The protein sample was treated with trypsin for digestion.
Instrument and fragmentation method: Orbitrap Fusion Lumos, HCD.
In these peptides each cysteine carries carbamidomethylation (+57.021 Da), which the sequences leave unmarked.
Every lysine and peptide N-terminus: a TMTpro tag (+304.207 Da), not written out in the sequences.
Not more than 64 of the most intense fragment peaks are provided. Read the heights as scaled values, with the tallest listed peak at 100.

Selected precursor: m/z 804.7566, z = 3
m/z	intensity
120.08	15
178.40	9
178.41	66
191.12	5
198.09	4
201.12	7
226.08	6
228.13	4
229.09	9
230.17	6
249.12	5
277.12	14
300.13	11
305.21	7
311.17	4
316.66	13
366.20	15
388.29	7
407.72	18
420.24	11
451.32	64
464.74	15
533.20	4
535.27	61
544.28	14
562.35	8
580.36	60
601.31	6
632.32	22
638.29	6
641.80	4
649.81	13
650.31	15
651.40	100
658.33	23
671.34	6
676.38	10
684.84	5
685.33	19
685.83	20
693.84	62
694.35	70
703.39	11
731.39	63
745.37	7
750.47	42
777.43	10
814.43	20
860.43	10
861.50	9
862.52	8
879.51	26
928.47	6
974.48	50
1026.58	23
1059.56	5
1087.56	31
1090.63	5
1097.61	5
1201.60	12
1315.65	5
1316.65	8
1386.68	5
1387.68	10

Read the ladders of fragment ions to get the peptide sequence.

The neutral mass of the precursor (m/z 804.7566, 3+) is 2411.248 Da.

The y series goes from the C-terminus, and its starting value is water plus a proton (19.018):
y1 451.32: +432.30 = K(+304.21)
y2 580.36: +129.04 = E
y3 651.40: +71.04 = A
y4 750.47: +99.07 = V
y5 879.51: +129.04 = E
y6 1026.58: +147.07 = F
y7 1097.61: +71.03 = A
From the final y ion to the full peptide (MH+): 1314.65 = an unassigned stretch

Take a proton (1.007) as the start and read the b series from the N-terminus:
b1 420.24: +419.23 = D with the terminal +304.21
b2 535.27: +115.03 = D
b3 632.32: +97.05 = P
b4 731.39: +99.07 = V
b5 860.43: +129.04 = tentatively E
b6 974.48: +114.05 = N
b7 1087.56: +113.08 = L/I
b8 1201.60: +114.04 = N
b9 1315.65: +114.05 = N
b10 1386.68: +71.03 = A

So far the sequence reads DDPV(129.04 Da)NLNNAFEVAEK, with masses in place of the unread parts. Any L could be I.

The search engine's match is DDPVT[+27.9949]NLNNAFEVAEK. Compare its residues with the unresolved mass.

Gap 129.04 -> T[+27.9949] (129.043)
Whole peptide: calculated 2411.247 Da, measured 2411.248.

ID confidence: fairly confident, 85%
Fragment assignments:
- 451.32: y1
- 580.36: y2
- 651.40: y3
- 750.47: y4
- 879.51: y5
- 1026.58: y6
- 1097.61: y7
- 420.24: b1
- 535.27: b2
- 632.32: b3
- 731.39: b4
- 860.43: b5
- 974.48: b6
- 1087.56: b7
- 1201.60: b8
- 1315.65: b9
- 1386.68: b10
- 562.35: y2-H2O
- 861.50: y5-H2O
- 703.39: a4
- 1059.56: a7
- 228.13: internal NL
- 229.09: internal NN
- 249.12: internal FE-CO
- 277.12: internal FE
- 300.13: internal NNA
- 120.08: immonium F
- 305.21: cleaved tag
- 1316.65: b9 isotope